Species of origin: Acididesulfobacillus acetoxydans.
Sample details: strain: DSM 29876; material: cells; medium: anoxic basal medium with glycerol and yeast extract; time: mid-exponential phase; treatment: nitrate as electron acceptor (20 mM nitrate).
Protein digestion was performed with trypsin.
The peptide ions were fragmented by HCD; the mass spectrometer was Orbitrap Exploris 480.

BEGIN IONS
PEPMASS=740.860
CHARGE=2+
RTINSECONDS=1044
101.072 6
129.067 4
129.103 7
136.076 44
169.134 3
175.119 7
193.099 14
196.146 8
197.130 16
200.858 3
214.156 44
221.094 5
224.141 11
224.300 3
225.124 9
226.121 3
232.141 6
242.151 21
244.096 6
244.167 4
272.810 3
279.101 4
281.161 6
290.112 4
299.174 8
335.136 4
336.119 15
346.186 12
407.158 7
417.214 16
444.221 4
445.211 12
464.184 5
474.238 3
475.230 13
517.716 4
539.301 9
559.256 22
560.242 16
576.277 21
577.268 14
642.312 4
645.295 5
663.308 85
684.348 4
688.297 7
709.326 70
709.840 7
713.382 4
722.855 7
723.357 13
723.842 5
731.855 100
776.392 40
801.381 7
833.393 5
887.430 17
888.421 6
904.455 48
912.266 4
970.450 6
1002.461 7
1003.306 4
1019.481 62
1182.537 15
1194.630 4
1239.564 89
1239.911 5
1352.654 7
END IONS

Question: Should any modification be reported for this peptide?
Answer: None to report.

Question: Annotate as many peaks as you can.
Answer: a1 at 101.072; imm. Y at 136.076; y1 at 175.119; internal-GY-CO at 193.099; a2 at 214.156; internal-GY at 221.094; b2-H2O at 224.141; b2-NH3 at 225.124; y2 at 232.141; b2 at 242.151; internal-DQ at 244.096; internal-YD at 279.101; b3-H2O at 281.161; b3 at 299.174; internal-GYD at 336.119; y3 at 346.186; internal-YDQ at 407.158; b4-H2O at 444.221; b4-NH3 at 445.211; y4 at 475.230; b5-H2O at 559.256; b5-NH3 at 560.242; y5 at 576.277; b5 at 577.268; y6-H2O at 645.295; y6 at 663.308; b6-NH3 at 688.297; prec-H2O^2 at 731.855; y7 at 776.392; b7-NH3 at 801.381; b8-H2O at 887.430; b8-NH3 at 888.421; y8 at 904.455; y9-NH3 at 1002.461; y9 at 1019.481; y10 at 1182.537; y11 at 1239.564; y12 at 1352.654

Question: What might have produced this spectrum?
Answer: {"QLGYDQLSTENGR": "99%"}

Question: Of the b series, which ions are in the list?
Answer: b2, b3 and b5.

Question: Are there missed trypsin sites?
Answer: No.